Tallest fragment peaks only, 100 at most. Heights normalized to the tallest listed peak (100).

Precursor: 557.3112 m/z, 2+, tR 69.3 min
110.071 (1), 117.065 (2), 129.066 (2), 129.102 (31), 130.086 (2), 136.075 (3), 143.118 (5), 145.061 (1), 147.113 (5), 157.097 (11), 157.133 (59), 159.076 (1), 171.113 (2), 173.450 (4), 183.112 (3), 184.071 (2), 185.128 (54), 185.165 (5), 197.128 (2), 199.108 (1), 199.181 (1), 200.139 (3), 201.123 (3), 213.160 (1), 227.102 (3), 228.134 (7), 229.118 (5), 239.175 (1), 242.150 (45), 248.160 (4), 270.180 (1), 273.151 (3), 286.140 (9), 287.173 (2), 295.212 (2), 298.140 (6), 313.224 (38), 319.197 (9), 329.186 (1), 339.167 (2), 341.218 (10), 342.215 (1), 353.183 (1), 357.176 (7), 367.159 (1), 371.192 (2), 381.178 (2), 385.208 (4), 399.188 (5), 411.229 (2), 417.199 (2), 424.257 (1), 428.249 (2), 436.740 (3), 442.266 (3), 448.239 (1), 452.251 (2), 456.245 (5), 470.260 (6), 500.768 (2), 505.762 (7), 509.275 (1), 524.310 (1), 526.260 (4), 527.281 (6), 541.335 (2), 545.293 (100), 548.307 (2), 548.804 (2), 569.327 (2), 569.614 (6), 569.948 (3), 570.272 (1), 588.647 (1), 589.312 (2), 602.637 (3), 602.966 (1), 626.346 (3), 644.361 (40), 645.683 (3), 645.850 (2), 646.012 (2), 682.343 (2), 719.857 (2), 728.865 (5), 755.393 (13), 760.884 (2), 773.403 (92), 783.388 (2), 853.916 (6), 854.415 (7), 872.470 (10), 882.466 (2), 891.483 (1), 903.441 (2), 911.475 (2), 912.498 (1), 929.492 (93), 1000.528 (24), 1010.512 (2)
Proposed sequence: LAGVEVPEATK
Assignment confidence: near certain
Modified residues: none | Error: +0.1 ppm | Intensity explained: 85% | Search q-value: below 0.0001 | From protein: Aldehyde-alcohol dehydrogenase (CLOSTASPAR_00305, C0CTK7) | Measured neutral mass: 1112.608 Da | Residues whose order the peaks leave open: none
Annotation:
y1 147.113
y2 248.160
y3 319.197
y4 448.239
y5 545.293
y5²⁺ 273.151
y6 644.361
y7 773.403
y8 872.470
y8²⁺ 436.740
y9 929.492
y10 1000.528
y10²⁺ 500.768
b2 185.128
b3 242.150
b4 341.218
b5 470.260
b6 569.327
y1-H2O 129.102
y1-NH3 130.086
y5-H2O 527.281
y6-H2O 626.346
y7-H2O 755.393
y9-H2O 911.475
y9-H2O²⁺ 456.245
b5-H2O 452.251
a2 157.133
a4 313.224
a5 442.266
a6 541.335
prec-H2O²⁺ 548.307
internal AG 129.066
internal GV 157.097
internal VP 197.128
internal PE-CO 199.108
internal VE-CO 201.123
internal PE 227.102
internal AGV 228.134
internal VE 229.118
internal GVE 286.140
internal PEA 298.140
internal AGVE 357.176
internal GVEV 385.208
internal PEAT 399.188
prec-H2O²⁺ isotope 548.804

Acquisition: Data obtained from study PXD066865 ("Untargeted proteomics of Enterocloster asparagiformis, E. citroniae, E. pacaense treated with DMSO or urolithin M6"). The digesting enzyme was trypsin. What were the spectra measured on? Orbitrap Fusion.